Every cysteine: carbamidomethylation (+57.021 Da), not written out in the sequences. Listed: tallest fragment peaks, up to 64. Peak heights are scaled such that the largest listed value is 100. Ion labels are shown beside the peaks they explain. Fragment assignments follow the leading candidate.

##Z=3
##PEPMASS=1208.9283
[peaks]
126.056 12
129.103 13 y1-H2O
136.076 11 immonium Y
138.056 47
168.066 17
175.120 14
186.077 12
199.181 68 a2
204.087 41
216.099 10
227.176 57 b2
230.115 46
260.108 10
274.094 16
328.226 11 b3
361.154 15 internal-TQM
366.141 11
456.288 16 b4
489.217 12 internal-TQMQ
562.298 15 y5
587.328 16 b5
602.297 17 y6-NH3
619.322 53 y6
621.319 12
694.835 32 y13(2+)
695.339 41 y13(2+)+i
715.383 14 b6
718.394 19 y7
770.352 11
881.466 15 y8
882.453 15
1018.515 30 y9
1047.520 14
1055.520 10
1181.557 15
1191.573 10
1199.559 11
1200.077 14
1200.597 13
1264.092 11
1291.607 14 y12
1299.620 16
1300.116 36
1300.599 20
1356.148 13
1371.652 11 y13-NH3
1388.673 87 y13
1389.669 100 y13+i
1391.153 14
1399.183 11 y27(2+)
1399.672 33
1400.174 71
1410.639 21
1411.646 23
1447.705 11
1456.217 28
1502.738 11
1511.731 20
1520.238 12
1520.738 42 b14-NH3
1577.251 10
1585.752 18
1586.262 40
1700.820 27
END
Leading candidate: LITQMQLSLAESEASLGNTNIPASDHYVGPNGFK with a sodium ion in place of a proton (+21.982 Da); the site is not settled 40%; or none of these 60%
Measured neutral mass: 3623.763 Da

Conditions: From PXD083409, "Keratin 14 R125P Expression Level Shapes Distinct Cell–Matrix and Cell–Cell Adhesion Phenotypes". The sample material stems from Homo sapiens. Conditions of this sample: material: integrin adhesion complexes from keratinocytes; time: 72 h culture; extract: DTBP-crosslinked integrin adhesion complex isolation, in-gel trypsin digestion. Proteolysis was carried out with trypsin. Instrument for these spectra: Q Exactive HF.